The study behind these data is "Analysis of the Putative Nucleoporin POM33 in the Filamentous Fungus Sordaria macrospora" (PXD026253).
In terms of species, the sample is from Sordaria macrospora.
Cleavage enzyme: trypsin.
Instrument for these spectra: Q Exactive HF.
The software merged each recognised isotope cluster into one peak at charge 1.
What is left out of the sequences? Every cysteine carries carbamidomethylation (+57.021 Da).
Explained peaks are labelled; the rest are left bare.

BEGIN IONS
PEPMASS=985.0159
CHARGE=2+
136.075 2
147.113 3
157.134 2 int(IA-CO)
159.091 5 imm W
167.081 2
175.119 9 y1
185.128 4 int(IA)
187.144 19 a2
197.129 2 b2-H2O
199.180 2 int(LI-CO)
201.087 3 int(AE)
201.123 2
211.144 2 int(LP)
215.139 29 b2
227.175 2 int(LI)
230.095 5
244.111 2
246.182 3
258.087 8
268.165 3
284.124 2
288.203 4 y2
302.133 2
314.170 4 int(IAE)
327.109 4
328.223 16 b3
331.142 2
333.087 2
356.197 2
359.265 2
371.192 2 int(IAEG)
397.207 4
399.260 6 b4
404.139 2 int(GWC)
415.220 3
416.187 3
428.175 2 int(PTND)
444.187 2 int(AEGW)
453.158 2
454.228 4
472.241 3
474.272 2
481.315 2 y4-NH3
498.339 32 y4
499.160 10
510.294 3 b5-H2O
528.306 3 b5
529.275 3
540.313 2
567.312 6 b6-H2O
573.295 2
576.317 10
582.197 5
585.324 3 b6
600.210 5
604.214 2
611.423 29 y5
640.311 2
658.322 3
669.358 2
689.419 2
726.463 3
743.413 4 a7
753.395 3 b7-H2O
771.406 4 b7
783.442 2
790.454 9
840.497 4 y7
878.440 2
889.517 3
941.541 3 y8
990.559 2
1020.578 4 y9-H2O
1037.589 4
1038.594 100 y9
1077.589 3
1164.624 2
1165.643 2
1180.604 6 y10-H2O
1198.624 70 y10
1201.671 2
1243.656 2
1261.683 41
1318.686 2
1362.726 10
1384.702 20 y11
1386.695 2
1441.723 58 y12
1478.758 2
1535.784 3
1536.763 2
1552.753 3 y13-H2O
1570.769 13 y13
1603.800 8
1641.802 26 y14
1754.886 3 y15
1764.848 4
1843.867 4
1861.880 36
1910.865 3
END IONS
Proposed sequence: TLIAEGWCPTNDLPLIR
Confidence: 99%
PTMs: only the fixed ones | Formula: C88H141N23O26S | Matched intensity: 66% | Cleavages seen: 13 of 16 | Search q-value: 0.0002 | Protein match: V-type proton ATPase subunit a (SMACR_08441, A0A8S8ZFZ8) | Residues: 264-280 | Neutral mass: 1968.017 Da